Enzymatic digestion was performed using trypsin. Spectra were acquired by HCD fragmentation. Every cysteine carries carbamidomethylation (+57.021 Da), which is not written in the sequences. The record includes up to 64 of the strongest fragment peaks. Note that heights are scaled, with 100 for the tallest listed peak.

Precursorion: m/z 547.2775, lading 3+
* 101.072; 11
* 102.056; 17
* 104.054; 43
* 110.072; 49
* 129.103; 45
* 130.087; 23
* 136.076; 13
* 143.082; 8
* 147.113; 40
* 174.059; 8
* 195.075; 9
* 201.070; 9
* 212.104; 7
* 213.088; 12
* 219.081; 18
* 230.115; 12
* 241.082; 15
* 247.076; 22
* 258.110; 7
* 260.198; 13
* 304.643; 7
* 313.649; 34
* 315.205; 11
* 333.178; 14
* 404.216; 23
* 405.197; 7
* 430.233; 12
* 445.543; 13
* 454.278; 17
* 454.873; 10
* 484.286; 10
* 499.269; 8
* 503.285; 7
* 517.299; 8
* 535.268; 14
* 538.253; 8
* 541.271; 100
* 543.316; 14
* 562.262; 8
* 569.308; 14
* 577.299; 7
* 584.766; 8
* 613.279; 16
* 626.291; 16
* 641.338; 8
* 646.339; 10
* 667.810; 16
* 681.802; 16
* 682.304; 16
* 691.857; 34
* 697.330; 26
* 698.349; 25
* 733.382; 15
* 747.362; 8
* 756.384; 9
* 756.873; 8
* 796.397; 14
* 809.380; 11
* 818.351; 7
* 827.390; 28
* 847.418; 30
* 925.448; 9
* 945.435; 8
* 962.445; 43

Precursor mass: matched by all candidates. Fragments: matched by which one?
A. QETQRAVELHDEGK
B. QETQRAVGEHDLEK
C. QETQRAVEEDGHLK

The answer is QETQRAVEEDGHLK, option C. Totals of matched b and y ions: 10 for A, 9 for B and 12 for C.

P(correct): 0.99
Ions assigned:
a1	101.072
immonium E	102.056
immonium H	110.072
y1-18	129.103
y1-17	130.087
y1	147.113
a2	230.115
b2-17	241.082
b2	258.110
y2	260.198
b5-17^2	313.649
y7-18^2	405.197
y4	454.278
parent-18^3	541.271
y5	569.308
y10^2	577.299
b10-18^2	584.766
b11-18^2	613.279
b5-17	626.291
y11^2	641.338
b12-18^2	681.802
b12-17^2	682.304
y12^2	691.857
b6-17	697.330
y6	698.349
b13^2	747.362
y13^2	756.384
b7-17	796.397
y7-18	809.380
y7	827.390
b8-17	925.448